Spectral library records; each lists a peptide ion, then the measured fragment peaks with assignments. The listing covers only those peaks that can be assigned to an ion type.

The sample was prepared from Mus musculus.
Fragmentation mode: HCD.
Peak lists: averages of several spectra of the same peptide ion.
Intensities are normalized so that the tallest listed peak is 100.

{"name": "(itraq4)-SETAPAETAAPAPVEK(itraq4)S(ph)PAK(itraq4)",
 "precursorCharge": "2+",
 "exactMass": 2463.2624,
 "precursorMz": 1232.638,
 "data": [[232.144,12,"b1"],[291.214,17,"y1"],[298.140,11,"internal-PAE"],[361.188,22,"b2"],[444.219,34,"b3-H2O"],[459.302,32,"y3"],[462.230,43,"b3"],[515.260,38,"b4-H2O"],[533.270,100,"b4"],[800.527,18,"y5-H3PO4"],[830.396,16,"b7"],[931.448,14,"b8"],[1002.470,20,"b9"],[1073.504,17,"b10"],[1125.679,55,"y8-H3PO4"],[1293.783,70,"y10-H3PO4"],[1364.835,16,"y11-H3PO4"],[1834.021,22,"y16-H3PO4"],[1835.026,28,"y16-H3PO4 isotope"],[1836.056,21,"y16-H3PO4 2nd isotope"]]}
Certainty: very strong